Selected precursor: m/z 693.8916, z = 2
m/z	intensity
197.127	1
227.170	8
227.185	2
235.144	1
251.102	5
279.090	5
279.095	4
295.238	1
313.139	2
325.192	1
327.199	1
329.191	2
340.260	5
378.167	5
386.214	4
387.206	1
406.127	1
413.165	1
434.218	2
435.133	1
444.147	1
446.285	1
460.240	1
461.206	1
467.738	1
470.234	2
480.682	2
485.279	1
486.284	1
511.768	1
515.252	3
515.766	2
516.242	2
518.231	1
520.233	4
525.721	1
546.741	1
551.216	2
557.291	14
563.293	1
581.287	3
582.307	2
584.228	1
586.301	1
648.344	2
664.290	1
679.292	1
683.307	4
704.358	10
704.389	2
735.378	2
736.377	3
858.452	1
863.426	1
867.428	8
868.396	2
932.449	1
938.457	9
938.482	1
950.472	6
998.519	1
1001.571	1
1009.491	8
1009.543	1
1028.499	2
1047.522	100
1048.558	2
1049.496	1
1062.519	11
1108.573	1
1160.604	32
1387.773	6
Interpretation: LLIPSQSYVGPGR
ID confidence: very strong
PTMs: none
Chemical formula: C63H103N17O18
Monoisotopic mass: 1385.7667 Da
Matched intensity: 51%
Bonds covered: 9 of 12
Species: Caulobacter vibrioides
Neutral mass: 1385.769 Da
Ions assigned: 329.19 y3, 386.21 y4, 485.28 y5, 648.34 y6, 735.38 y7, 863.43 y8, 950.47 y9, 1047.52 y10, 1160.60 y11, 340.26 b3, 1001.57 b9, 932.45 y9-H2O, 515.25 y10-H2O++, 251.10 int. SY
Further peaks fit a co-eluting peptide: DYVAAYFPPESK (2+, m/z 693.83): 279.10 b2, 378.17 b3, 460.24 y4, 557.29 y5, 683.31 b6, 704.36 y6, 867.43 y7, 938.46 y8, 1009.49 y9, 1108.57 y10

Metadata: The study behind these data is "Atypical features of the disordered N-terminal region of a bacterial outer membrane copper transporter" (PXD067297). This sample is of Caulobacter vibrioides NA1000 origin. Experimental condition: strain: NA1000; medium: PYE. Digestion: trypsin. MS used: timsTOF Pro.